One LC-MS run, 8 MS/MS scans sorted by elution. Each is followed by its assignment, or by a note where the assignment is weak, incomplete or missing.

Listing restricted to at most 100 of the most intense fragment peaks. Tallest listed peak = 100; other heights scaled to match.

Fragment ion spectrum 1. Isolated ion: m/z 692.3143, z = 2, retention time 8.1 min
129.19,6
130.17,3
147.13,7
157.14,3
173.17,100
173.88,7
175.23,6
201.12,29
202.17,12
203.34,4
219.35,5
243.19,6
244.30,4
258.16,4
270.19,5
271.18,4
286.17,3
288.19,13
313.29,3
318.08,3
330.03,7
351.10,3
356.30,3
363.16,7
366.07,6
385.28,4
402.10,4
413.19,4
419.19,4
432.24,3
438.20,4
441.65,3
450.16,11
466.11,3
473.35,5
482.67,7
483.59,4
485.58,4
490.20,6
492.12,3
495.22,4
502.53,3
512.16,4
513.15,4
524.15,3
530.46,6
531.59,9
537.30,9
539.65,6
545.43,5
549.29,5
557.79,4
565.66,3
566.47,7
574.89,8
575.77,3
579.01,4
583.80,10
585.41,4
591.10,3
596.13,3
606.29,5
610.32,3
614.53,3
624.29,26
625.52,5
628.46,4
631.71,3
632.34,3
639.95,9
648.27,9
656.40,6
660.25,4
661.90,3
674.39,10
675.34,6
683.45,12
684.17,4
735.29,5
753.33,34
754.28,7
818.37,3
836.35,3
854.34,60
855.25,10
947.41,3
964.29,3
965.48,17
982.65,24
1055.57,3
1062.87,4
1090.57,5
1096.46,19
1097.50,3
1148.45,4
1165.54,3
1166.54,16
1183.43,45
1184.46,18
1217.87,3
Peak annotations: 147.13 (y1) | 363.16 (y3) | 450.16 (y4) | 537.30 (y5) | 624.29 (y6) | 753.33 (y7) | 854.34 (y8) | 1096.46 (y10) | 1183.43 (y11) | 201.12 (b2) | 288.19 (b3) | 258.16 (y2-H2O) | 432.24 (y4-H2O) | 606.29 (y6-H2O) | 735.29 (y7-H2O) | 836.35 (y8-H2O) | 965.48 (y9-NH3) | 1165.54 (y11-H2O) | 1166.54 (y11-NH3) | 639.95 (y12-H2O++) | 270.19 (b3-H2O) | 512.16 (b5-H2O) | 513.15 (b5-NH3) | 173.17 (a2) | 683.45 (precursor-H2O++) | 754.28 (y7 iso1) | 855.25 (y8 iso1) | 1097.50 (y10 iso1) | 1184.46 (y11 iso1)
Sequence: SLSNQTESSSSEK
How sure: high, 99%
Lower-ranked matches: n/a
Mass error: -1.5 ppm; Observed mass: 1382.614 Da; Residues the ladder does not order: S1-L2, N4-Q5, S11-E12

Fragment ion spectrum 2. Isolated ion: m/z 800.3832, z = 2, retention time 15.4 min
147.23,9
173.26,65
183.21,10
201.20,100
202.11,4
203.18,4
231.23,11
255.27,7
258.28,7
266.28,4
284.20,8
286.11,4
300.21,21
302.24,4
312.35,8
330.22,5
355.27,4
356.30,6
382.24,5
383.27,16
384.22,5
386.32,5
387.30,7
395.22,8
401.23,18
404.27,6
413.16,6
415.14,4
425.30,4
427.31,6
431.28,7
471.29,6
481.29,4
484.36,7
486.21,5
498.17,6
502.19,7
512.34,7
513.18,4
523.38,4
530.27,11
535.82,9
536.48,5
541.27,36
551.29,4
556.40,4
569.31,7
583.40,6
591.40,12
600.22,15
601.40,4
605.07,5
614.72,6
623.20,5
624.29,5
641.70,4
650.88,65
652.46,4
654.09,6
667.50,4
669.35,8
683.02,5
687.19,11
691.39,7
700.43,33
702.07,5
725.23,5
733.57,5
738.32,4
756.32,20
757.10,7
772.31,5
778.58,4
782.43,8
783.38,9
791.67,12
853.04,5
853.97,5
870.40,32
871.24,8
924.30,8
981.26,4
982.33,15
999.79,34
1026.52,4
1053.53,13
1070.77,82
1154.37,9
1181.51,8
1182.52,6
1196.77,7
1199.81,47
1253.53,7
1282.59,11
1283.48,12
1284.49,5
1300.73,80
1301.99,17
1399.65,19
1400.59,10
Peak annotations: 147.23 (y1) | 404.27 (y3) | 541.27 (y4) | 669.35 (y5) | 756.32 (y6) | 870.40 (y7) | 535.82 (y9++) | 600.22 (y10++) | 1300.73 (y11) | 650.88 (y11++) | 1399.65 (y12) | 700.43 (y12++) | 201.20 (b2) | 300.21 (b3) | 401.23 (b4) | 530.27 (b5) | 738.32 (y6-H2O) | 1053.53 (y9-NH3) | 1181.51 (y10-H2O) | 591.40 (y10-H2O++) | 1282.59 (y11-H2O) | 1283.48 (y11-NH3) | 183.21 (b2-H2O) | 383.27 (b4-H2O) | 512.34 (b5-H2O) | 583.40 (b6-H2O) | 173.26 (a2) | 791.67 (precursor-H2O++) | 384.22 (b4-H2O iso1) | 871.24 (y7 iso1) | 1284.49 (y11-NH3 iso1) | 1400.59 (y12 iso1)
Sequence: SLVTEAENSQHQQ(deam)K
How sure: medium, 80%
Lower-ranked matches: SLVTEAENSQHQ(deam)QK (very low, 20%)
Same sequence; the site is what is uncertain.
Observed mass: 1598.752 Da

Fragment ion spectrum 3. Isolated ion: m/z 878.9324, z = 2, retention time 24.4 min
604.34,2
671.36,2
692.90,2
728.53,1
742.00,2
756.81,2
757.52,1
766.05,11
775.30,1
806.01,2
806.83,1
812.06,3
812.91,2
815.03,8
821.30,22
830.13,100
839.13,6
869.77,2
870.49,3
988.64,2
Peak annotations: 806.01 (b15++) | 671.36 (b7-H3PO4) | 692.90 (b13-H3PO4++) | 830.13 (precursor-H3PO4++)
Sequence: RSALSSS(ph)LRDLSEAGK
How sure: very low, 25%
Lower-ranked matches: RSALS(ph)SSLRDLSEAGK (very low, 25%); RSALSS(ph)SLRDLSEAGK (very low, 20%); RS(ph)ALSSSLRDLSEAGK (very low, 15%)
Same sequence; the site is what is uncertain.
Observed mass: 1755.850 Da

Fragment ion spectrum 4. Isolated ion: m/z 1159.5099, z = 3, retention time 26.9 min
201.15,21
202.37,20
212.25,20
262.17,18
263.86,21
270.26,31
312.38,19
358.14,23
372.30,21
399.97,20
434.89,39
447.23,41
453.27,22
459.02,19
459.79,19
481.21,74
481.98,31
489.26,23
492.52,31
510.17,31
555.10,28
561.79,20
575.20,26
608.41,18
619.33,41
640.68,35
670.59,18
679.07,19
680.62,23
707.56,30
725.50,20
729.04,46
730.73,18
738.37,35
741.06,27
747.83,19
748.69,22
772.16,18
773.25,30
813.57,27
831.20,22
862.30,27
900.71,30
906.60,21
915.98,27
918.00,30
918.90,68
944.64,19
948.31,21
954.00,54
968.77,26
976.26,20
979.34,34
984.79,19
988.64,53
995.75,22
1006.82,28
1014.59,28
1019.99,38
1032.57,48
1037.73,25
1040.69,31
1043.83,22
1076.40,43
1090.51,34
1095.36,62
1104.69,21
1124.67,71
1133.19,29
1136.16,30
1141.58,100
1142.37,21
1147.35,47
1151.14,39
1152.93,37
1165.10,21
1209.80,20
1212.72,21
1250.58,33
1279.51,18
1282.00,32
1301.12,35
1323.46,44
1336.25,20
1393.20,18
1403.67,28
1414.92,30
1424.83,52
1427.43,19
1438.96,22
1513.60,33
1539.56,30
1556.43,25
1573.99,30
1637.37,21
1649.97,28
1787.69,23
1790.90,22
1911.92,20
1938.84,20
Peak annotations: 262.17 (y2) | 619.33 (y5) | 459.79 (y8++) | 1090.51 (y10) | 1250.58 (y11) | 1911.92 (y18) | 481.21 (b4) | 1938.84 (b19) | 372.30 (y3-H2O) | 453.27 (a4) | 862.30 (b17++ or b8)
Sequence: DHEVPLGNAGC(cam)QTSVASSQNSSC(cam)GDGIQ(deam)QTQDK
How sure: low, 40%
Lower-ranked matches: DHEVPLGNAGC(cam)QTSVASSQNSSC(cam)GDGIQQTQDK with an M+1 precursor (very low, 35%)
Deamidation and a 13C precursor both add about 1 Da.
Observed mass: 3475.508 Da

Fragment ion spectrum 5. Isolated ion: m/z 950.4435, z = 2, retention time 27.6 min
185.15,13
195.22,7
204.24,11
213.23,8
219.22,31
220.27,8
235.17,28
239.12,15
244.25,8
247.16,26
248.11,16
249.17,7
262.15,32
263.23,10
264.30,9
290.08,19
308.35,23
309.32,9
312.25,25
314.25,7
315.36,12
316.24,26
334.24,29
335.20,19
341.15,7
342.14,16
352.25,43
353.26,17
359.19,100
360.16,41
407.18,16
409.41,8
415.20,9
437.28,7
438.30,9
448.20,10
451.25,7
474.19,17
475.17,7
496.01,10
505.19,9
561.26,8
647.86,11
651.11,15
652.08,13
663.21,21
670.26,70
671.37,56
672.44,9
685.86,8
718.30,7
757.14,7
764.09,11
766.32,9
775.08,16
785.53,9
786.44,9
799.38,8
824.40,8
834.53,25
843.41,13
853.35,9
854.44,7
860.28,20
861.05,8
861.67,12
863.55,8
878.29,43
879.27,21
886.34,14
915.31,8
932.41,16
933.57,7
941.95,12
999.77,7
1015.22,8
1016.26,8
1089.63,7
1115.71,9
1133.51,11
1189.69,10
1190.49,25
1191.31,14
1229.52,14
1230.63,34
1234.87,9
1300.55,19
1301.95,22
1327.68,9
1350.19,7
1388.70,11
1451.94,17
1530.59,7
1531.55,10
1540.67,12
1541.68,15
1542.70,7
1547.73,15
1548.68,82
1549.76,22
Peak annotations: 262.15 (y2) | 359.19 (y3) | 474.19 (y4) | 670.26 (y6) | 785.53 (y7) | 932.41 (y8) | 1133.51 (y10) | 1547.73 (y14) | 352.25 (b3) | 766.32 (b7) | 853.35 (b8) | 1229.52 (b11) | 1540.67 (b14) | 341.15 (y3-H2O) | 342.14 (y3-NH3) | 915.31 (y8-NH3) | 1530.59 (y14-NH3) | 334.24 (b3-H2O) | 475.17 (y4 iso1) | 933.57 (y8 iso1)
Sequence: ITHPTDTSNFDPVDPDK with an M+1 precursor
How sure: low, 50%
Lower-ranked matches: ITHPTDTSN(deam)FDPVDPDK (low, 45%)
Deamidation and a 13C precursor both add about 1 Da.
Observed mass: 1898.872 Da (M+1 peak)

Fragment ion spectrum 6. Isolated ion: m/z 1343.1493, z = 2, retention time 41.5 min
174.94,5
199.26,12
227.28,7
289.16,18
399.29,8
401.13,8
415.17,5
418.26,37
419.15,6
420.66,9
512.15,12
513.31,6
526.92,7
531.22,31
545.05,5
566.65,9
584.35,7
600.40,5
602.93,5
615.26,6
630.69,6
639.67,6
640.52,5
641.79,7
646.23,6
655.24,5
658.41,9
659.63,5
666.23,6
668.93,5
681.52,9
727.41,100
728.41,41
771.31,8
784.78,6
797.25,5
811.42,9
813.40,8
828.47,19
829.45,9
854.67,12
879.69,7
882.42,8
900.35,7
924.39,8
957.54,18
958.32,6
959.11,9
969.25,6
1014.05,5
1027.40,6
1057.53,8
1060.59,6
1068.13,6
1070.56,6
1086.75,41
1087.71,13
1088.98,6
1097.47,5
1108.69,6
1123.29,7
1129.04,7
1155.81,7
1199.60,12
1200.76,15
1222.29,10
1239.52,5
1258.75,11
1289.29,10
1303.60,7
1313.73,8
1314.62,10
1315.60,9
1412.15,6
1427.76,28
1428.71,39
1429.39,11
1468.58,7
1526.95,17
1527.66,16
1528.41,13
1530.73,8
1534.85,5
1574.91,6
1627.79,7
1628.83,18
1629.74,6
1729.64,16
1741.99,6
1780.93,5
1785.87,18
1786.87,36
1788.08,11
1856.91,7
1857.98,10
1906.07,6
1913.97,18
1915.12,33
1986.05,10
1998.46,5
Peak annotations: 289.16 (y2) | 418.26 (y3) | 531.22 (y4) | 727.41 (y6) | 957.54 (y8) | 1086.75 (y9) | 1199.60 (y10) | 1314.62 (y11) | 1428.71 (y12) | 1527.66 (y13) | 1628.83 (y14) | 1786.87 (y16) | 1857.98 (y17) | 1915.12 (y18) | 1986.05 (y19) | 227.28 (b2) | 771.31 (b8) | 1057.53 (b12) | 401.13 (y3-NH3) | 811.42 (y7-NH3) | 1070.56 (y21-H2O++) | 882.42 (b10-NH3) | 1239.52 (b14-H2O) | 1468.58 (b16-H2O) | 199.26 (a2) | 615.26 (a6) | 828.47 (y7 or b9) | 419.15 (y3 iso1) | 728.41 (y6 iso1) | 1087.71 (y9 iso1) | 1315.60 (y11 iso1) | 1629.74 (y14 iso1)
Sequence: IIEDGDGAGAGTTVNN(deam)LEETPVIENR
How sure: very low, 30%
Lower-ranked matches: IIEDGDGAGAGTTVN(deam)NLEETPVIENR (very low, 30%); IIEDGDGAGAGTTVNNLEETPVIENR with an M+1 precursor (very low, 15%)
Observed mass: 2684.284 Da

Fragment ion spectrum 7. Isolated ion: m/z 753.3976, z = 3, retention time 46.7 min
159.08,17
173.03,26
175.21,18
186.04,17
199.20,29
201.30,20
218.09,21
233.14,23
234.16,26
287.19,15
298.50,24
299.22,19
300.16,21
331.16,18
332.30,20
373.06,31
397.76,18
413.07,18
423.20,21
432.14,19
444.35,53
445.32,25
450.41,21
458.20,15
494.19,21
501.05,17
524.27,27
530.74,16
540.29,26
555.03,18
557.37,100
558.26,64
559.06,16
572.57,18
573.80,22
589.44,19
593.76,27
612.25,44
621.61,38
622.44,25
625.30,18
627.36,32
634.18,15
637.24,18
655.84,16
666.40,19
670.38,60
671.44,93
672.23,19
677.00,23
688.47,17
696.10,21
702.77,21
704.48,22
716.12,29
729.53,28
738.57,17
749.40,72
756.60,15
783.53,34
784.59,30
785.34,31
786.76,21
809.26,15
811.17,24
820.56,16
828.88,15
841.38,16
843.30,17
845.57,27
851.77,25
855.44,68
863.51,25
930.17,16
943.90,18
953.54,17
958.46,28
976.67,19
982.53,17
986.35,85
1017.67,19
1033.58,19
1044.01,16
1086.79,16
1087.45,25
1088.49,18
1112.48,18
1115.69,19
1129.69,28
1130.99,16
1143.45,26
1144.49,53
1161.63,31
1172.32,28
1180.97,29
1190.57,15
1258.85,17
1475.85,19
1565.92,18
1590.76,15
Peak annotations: 175.21 (y1) | 373.06 (y3) | 444.35 (y4) | 557.37 (y5) | 670.38 (y6) | 783.53 (y7) | 1017.67 (y9) | 627.36 (b5) | 958.46 (b8) | 1087.45 (b9) | 1144.49 (b10) | 621.61 (b11++) | 702.77 (b12++) | 738.57 (b13++) | 851.77 (b15++) | 540.29 (y5-NH3) | 612.25 (b11-H2O++) | 729.53 (b13-H2O++) | 1033.58 (b19-H2O++) | 1088.49 (b9 iso1)
Sequence: IDRIEESDQ(deam)GPYAIILAPTR
How sure: fairly high, 85%
Lower-ranked matches: IDRIEESDQGPYAIILAPTR with an M+1 precursor (very low, 10%)
Deamidation and a 13C precursor both add about 1 Da.
Mass error: +5.3 ppm; Observed mass: 2257.171 Da; Residues the ladder does not order: I1-E5, E6-D8, P18-T19

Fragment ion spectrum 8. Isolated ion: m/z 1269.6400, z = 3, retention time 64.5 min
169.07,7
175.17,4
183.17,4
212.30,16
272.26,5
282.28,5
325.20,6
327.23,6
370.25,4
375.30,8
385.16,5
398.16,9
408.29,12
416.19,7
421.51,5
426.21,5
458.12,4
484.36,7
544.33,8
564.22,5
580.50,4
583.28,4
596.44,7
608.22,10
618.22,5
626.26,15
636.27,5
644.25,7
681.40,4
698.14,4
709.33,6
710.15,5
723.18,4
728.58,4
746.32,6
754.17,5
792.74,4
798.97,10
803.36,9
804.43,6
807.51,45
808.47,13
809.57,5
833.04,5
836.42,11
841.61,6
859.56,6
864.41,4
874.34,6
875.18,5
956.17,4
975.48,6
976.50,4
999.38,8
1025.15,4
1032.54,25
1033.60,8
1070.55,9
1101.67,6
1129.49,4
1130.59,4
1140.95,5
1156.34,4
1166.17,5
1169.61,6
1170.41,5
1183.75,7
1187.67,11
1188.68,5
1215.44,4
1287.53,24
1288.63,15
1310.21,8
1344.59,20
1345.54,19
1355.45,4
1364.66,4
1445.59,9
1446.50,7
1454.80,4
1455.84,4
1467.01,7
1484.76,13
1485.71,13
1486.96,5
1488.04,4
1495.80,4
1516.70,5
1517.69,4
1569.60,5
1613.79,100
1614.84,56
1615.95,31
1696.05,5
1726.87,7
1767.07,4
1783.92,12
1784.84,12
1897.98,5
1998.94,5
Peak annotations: 175.17 (y1) | 375.30 (y3) | 618.22 (y5) | 746.32 (y6) | 803.36 (y7) | 874.34 (y8) | 975.48 (y9) | 1032.54 (y10) | 1287.53 (y13) | 644.25 (y13++) | 1344.59 (y14) | 1445.59 (y15) | 1516.70 (y16) | 1613.79 (y17) | 807.51 (y17++) | 1726.87 (y18) | 1783.92 (y19) | 1310.21 (y27++) | 1696.05 (y34++) | 1767.07 (y36++) | 416.19 (b5) | 626.26 (b7) | 836.42 (b9) | 1187.67 (b12) | 1484.76 (b15) | 169.07 (b2-H2O) | 398.16 (b5-H2O) | 608.22 (b7-H2O) | 1169.61 (b12-H2O) | 804.43 (y7 iso1) | 976.50 (y9 iso1) | 1033.60 (y10 iso1) | 1170.41 (b12-H2O iso1) | 1188.68 (b12 iso1) | 1288.63 (y13 iso1) | 1345.54 (y14 iso1) | 1446.50 (y15 iso1) | 1517.69 (y16 iso1) | 1614.84 (y17 iso1) | 1784.84 (y19 iso1)
Sequence: EGSAAPLPLYTSPSLPNITLGLPATGPSAGTAGQQDAER with an M+1 precursor
How sure: fairly high, 95%
Lower-ranked matches: EGSAAPLPLYTSPSLPN(deam)ITLGLPATGPSAGTAGQQDAER (very low, 5%)
Deamidation and a 13C precursor both add about 1 Da.
Observed mass: 3805.898 Da (M+1 peak); Residues the ladder does not order: E1-S3, P6-L7, P8-L9, Y10-S12, P13-L15, P16-L20, P27-A29, Q35-D36, A37-E38

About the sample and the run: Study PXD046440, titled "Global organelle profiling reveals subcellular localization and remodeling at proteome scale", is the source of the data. The study covers Homo sapiens and Human coronavirus OC43. Native immunoprecipitation of endogenously tagged proteins from HEK293 cells, on-bead tryptic digestion; reverse-phase nanoLC (EasyNano 1200) coupled to Orbitrap Fusion Lumos. Experimental condition: strain: HEK293; material: cells. The peptides result from digestion with trypsin. The instrument in this experiment was Orbitrap Fusion Lumos; ions were fragmented by HCD. Fragment m/z values are accurate only to about 0.5.